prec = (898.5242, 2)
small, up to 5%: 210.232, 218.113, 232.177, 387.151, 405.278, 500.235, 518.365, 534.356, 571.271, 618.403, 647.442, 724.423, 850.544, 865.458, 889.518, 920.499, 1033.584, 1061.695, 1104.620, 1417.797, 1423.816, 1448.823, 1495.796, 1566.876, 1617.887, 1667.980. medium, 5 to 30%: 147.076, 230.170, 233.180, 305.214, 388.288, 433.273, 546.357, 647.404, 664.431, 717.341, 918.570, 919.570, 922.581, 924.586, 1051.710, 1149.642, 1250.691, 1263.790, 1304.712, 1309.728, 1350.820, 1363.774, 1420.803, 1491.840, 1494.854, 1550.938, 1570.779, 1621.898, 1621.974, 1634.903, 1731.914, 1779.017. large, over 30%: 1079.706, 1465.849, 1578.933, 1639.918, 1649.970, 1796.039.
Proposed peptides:
1. [TMTpro]-QITK[TMTpro]PSSN[Deamidated]LAQ (99%)
Molecular formula: C66[13C]14H136N16[15N]4O25 | Theoretical neutral mass: 1795.0337 Da | Precursor error: +0.1 ppm | Protein: Isocitrate dehydrogenase [NAD] subunit, mitochondrial (IDH3G, A0A9F2KTH4) | Protein positions: 378-388 | Organism: Python bivittatus | Precursor neutral mass: 1795.034 Da | Residues whose order the peaks leave open: P5-S6
Annotated peaks:
ion	m/z
prec+	1796.039
b8+	1465.849
b10+	1649.970
b4+	1079.706
b9+	1578.933
b1+	433.273
b2+	546.357
intact tag	305.214
y7+	717.341
b3+	647.404
y9+	1250.691
y8+	1149.642
a4+	1051.710
a9+	1550.938
b6+	1263.790
y10+	1363.774
a10+	1621.974
y1+	147.076
b7+	1350.820
a1+	405.278
int TK[TMTpro]	534.356
prec-H2O++	889.518
int PSSN[Deamidated]	387.151
int PSSN[Deamidated]LA	571.271
a2+	518.365
int PSSN[Deamidated]L	500.235
y2+	218.113
int ITK[TMTpro]	647.442
b8-NH3+	1448.823
b4-H2O+	1061.695
b8-H2O++	724.423

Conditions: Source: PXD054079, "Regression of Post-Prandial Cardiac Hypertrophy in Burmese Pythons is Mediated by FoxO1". Organism(s): Python bivittatus. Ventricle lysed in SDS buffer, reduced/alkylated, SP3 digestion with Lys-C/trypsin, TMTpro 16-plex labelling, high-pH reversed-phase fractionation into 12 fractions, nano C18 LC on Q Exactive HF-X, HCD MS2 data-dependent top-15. Sample conditions: material: heart ventricle tissue; mixed: pooled feeding timepoints (TMT multiplex). Proteolysis: trypsin. Spectra were acquired on Q Exactive HF-X. The software merged each recognised isotope cluster into one peak at charge 1.